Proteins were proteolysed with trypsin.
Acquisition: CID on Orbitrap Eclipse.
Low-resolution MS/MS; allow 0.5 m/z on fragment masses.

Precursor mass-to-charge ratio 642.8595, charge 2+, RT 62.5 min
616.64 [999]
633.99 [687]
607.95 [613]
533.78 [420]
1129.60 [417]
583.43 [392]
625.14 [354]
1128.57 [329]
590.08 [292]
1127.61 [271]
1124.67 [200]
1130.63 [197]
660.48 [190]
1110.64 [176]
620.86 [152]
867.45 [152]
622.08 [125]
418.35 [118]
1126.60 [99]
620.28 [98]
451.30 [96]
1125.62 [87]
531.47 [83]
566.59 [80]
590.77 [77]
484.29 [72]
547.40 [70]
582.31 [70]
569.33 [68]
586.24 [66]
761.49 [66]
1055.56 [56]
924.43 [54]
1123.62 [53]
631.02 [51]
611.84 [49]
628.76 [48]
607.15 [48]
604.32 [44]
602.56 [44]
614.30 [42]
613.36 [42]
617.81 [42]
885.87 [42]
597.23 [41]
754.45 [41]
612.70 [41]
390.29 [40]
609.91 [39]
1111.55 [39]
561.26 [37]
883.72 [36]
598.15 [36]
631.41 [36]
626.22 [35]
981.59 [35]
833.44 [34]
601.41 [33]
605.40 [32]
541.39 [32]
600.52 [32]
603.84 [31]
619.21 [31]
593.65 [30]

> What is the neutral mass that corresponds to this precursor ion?
First m/z − 1.00728, then × 2: 1283.704 Da.

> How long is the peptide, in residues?
Number of residues: 8.

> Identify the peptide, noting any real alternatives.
{"[+304.2071]-LIETYGER": 0.99}

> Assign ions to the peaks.
633.99: precursor-H2O²⁺, 625.14: y5, 660.48: b3, 1110.64: b7, 867.45: y7, 418.35: b1, 531.47: b2, 761.49: b4, 754.45: y6, 390.29: a1, 1111.55: b7 M+1, 626.22: y5 M+1, 981.59: b6

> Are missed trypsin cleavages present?
Missed cleavages: none.

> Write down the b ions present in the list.
b1, b2, b3, b4, b6 and b7.